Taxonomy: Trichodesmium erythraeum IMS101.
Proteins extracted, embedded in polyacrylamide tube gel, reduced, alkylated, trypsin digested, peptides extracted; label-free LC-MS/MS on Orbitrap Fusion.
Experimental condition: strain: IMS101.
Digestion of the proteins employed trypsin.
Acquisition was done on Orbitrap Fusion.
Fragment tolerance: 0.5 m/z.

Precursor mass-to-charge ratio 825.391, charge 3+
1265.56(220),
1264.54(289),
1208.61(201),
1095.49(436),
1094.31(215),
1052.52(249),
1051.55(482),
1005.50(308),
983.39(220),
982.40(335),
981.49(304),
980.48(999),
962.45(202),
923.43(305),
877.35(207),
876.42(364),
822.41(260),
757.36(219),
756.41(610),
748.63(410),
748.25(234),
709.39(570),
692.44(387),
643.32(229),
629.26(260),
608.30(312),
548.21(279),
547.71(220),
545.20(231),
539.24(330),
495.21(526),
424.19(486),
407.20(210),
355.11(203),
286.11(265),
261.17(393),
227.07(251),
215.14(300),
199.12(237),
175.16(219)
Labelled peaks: y2 at 261.17, b3-H2O at 286.11, y6++ at 355.11, y3-NH3 at 407.20, y3 at 424.19, y4 at 495.21, b11++ at 547.71, y5 at 608.30, y6 at 709.39, b15++ at 748.25, y7 at 822.41, y8 at 923.43, y9-H2O at 962.45, y9 at 980.48, y9 isotope at 981.49, y10 at 1051.55, y10 isotope at 1052.52, b11 at 1094.31
Leading candidate: MTAMSNASDNASELAGTLTLAYNK 90%
Formula: C102H168N28O39S2 | Monoisotopic mass: 2473.1465 Da | Matched intensity: 50% | Cleavages seen: 10 of 23 | Observed mass: 2473.151 Da | Order taken from the database: M1-A11, S12-L14, N23-K24